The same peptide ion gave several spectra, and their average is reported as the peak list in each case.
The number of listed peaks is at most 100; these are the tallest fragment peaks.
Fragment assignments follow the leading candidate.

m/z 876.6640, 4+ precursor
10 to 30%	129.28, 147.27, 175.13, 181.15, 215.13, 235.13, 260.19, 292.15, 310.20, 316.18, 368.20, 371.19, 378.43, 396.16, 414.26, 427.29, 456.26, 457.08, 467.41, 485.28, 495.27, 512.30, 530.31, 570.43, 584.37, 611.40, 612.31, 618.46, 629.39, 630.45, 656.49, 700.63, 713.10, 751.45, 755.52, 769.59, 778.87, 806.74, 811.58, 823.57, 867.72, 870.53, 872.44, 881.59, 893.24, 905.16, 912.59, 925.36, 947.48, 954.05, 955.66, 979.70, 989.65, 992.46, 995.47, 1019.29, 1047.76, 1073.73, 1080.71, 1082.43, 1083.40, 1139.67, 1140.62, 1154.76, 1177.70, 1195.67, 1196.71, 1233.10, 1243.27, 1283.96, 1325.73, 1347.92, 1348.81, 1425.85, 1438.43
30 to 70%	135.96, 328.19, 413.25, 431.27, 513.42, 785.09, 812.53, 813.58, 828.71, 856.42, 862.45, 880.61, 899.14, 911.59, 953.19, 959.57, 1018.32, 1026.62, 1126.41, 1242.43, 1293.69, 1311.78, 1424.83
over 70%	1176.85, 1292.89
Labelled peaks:
135.96  immonium Y
175.13  y1
316.18  b4
378.43  y6++
413.25  b5-H2O
431.27  b5
512.30  b6-H2O
530.31  b6
570.43  y10++
611.40  b7-H2O
612.31  b7-NH3
618.46  y5
629.39  b7
656.49  y12++
713.10  y13++
751.45  y21+++
755.52  y6
769.59  y14++
785.09  y22+++
812.53  y7
828.71  b16++ or y23+++
862.45  y24+++
905.16  y25+++
911.59  y8
912.59  y8 isotope
925.36  y17++
959.57  y26+++
989.65  y18++
1018.32  y19++
1026.62  y9
1126.41  y21++
1139.67  y10
1140.62  y10 isotope
1176.85  y22++
1242.43  y23++
1292.89  y24++
1311.78  y12
1424.83  y13
1425.85  y13 isotope
1438.43  y26++
Shortlist: {"SGNGDVVYQTMTSEGESHSILGDIDVGHQTLTR": "99%"}
Mods: none
Formula: C145H231N43O56S
Monoisotopic mass: 3502.6271 Da
Intensity explained: 50%
Order not shown by the fragments: S1-G4, S13-E14, S17-S19, G22-D23, Q29-T32

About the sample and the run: In terms of species, the sample is from Zea mays. Fragmented by HCD. Fragment tolerance: 0.5 m/z.